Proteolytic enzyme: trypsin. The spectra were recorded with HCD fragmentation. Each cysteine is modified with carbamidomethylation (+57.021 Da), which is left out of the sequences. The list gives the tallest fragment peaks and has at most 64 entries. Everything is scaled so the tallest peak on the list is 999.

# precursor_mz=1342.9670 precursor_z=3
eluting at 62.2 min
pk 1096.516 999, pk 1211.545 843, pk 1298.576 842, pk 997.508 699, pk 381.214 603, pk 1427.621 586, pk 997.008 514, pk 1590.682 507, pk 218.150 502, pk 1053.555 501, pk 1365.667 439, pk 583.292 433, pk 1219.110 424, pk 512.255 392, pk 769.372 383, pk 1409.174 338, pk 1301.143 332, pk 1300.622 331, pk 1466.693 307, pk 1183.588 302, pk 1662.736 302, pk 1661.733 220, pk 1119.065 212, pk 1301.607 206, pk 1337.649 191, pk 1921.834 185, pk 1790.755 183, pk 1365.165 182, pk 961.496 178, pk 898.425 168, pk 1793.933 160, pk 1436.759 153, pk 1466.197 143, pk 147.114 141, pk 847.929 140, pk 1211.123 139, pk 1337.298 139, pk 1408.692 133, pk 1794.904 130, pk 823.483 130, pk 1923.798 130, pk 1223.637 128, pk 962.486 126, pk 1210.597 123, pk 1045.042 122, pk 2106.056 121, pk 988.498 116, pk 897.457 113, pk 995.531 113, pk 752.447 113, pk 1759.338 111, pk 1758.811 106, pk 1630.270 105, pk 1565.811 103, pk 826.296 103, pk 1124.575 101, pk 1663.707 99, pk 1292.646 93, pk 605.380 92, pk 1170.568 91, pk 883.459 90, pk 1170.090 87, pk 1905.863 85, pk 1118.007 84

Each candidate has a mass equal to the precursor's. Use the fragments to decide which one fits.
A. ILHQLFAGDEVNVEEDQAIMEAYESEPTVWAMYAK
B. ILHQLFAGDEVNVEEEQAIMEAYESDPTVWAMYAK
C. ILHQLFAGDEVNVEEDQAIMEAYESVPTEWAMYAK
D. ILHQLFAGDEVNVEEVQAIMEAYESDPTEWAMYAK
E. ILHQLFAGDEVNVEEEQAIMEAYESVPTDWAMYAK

Answer: D
In terms of matched b and y ions, the counts are 16 for A, 15 for B, 19 for C, 36 for D and 15 for E.

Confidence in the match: 99%
Ion assignments:
- y9, 1096.52
- y10, 1211.55
- y11, 1298.58
- b18^2 M+1, 997.51
- y3, 381.21
- y12, 1427.62
- b18^2, 997.01
- y13, 1590.68
- y2, 218.15
- b19^2, 1053.56
- b24^2 M+1, 1365.67
- y5, 583.29
- b22^2, 1219.11
- y4, 512.26
- y6, 769.37
- b23^2, 1300.62
- b26^2 M+1, 1466.69
- b21^2, 1183.59
- y14 M+1, 1662.74
- y14, 1661.73
- b20^2, 1119.07
- y16, 1921.83
- y15, 1790.76
- b24^2, 1365.17
- b17^2, 961.50
- y7, 898.43
- b16, 1793.93
- b13, 1436.76
- b26^2, 1466.20
- y1, 147.11
- b15^2, 847.93
- precursor-17^3, 1337.30
- b25^2, 1408.69
- b7, 823.48
- b11, 1223.64
- b22-17^2, 1210.60
- b19-17^2, 1045.04
- b18-17^2, 988.50
- b16^2, 897.46
- b9, 995.53
- b6, 752.45
- b14, 1565.81
- b10, 1124.58
- b5, 605.38